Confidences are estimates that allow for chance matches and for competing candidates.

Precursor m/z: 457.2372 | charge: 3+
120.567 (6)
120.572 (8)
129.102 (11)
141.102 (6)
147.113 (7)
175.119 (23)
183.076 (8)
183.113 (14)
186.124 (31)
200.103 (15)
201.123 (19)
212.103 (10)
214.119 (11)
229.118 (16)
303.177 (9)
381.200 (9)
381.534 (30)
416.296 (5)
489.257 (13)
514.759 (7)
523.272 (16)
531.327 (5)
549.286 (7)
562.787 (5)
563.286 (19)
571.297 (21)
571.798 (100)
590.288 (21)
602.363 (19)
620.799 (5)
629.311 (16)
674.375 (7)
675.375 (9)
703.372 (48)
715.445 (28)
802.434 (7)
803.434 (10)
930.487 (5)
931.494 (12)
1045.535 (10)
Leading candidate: IDPNQQK(cam)WQR 0.90
Modifications: carbamidomethylation on K7
Theoretical neutral mass: 1368.6898 Da
Precursor error: -0.1 ppm
Bonds covered: 7 of 9
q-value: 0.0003
From protein: Condensin complex subunit capg-1 (capg-1, G5EFJ4)
Residues: 838-847
Protein's organism: Caenorhabditis elegans
Stretches of unproven order: I1-D2, P3-N4
Annotation:
175.119 y1
201.123 a2
229.118 b2
303.177 y2
381.200 y8^3
489.257 y3
562.787 y8-NH3^2
571.297 y8^2
674.375 y4
802.434 y5
930.487 y6

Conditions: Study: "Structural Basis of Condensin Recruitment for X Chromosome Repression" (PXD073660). The specimen is from Caenorhabditis elegans. Recorded for this sample: treatment: BS3 cross-linking; dose: 0.5 mM BS3; extract: in-gel trypsin digest of cross-linked bands. The digest was prepared with trypsin. Instrument of acquisition: Orbitrap Ascend.